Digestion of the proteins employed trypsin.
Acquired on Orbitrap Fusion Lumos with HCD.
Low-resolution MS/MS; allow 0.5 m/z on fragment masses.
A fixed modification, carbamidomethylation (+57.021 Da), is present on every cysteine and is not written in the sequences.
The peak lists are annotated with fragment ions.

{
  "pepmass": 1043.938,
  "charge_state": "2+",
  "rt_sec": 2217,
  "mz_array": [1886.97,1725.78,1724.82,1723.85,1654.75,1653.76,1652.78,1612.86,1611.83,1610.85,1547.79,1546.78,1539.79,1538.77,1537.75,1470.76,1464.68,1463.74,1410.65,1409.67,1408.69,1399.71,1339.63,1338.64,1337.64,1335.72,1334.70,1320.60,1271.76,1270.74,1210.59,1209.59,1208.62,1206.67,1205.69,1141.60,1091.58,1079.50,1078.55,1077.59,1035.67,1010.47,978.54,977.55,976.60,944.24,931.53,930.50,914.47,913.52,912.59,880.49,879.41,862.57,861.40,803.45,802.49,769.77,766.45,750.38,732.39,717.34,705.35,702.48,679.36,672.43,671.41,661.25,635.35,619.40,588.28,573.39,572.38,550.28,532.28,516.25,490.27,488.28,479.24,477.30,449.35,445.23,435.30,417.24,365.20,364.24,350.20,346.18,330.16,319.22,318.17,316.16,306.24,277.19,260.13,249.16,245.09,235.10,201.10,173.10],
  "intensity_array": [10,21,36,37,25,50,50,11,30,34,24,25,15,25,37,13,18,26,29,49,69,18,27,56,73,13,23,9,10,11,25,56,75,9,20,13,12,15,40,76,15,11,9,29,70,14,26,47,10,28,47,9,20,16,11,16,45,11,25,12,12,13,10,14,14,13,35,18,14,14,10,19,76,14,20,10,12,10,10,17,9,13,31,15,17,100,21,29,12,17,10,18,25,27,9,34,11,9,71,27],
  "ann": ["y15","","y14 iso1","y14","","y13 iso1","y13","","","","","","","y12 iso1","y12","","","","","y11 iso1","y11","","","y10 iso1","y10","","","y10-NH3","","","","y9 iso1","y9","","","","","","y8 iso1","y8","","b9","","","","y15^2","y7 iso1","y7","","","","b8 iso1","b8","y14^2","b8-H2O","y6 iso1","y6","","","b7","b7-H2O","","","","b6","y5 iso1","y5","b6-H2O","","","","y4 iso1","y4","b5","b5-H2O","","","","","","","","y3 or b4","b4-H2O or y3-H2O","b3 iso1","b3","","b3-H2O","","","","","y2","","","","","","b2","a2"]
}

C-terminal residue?
It is arginine (R).

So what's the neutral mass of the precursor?
Mass (neutral) 2085.861 Da, computed as (m/z − 1.00728) × 2.

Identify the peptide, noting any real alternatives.
1. EAYADEAEMFQMVHEMR	99%

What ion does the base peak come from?
m/z 364.24 is labelled b3, which refers to the first 3 residues (EAY), charge 1+.

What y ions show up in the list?
y2, y4, y5, y6, y7, y8, y9, y10, y11, y12, y13, y14 and y15.